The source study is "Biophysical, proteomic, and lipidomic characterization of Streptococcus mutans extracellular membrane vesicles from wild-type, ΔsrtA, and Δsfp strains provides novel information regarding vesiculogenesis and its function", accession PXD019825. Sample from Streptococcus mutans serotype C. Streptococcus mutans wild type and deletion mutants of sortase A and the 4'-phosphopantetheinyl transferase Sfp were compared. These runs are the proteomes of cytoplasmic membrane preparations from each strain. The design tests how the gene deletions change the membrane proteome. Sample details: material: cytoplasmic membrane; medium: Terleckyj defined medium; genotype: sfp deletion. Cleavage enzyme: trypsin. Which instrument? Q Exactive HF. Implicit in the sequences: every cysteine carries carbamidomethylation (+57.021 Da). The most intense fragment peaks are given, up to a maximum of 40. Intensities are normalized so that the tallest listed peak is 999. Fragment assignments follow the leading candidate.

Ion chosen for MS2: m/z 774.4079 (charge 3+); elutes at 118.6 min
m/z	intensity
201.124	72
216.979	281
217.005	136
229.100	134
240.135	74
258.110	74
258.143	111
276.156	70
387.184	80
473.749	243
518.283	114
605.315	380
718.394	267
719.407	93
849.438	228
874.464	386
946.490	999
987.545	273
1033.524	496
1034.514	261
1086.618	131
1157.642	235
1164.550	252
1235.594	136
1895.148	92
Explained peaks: 276.156 -> y2, 518.283 -> y4, 605.315 -> y5, 718.394 -> y6, 849.438 -> y7, 946.490 -> y8, 473.749 -> y8^2, 1033.524 -> y9, 1164.550 -> y10, 1235.594 -> y11, 874.464 -> b7, 987.545 -> b8, 1086.618 -> b9, 1157.642 -> b10, 258.143 -> y2-H2O, 387.184 -> y3-H2O, 201.124 -> internal-IS, 229.100 -> internal-PM, 258.110 -> internal-QE
Peptide: VKEFLQEIVAMSPMISLEEK
Reliability: secure
Molecular formula: C104H173N23O32S2; Theoretical neutral mass: 2320.2058 Da; Intensity explained: 83%; Bonds covered: 11 of 19; Neutral mass: 2320.202 Da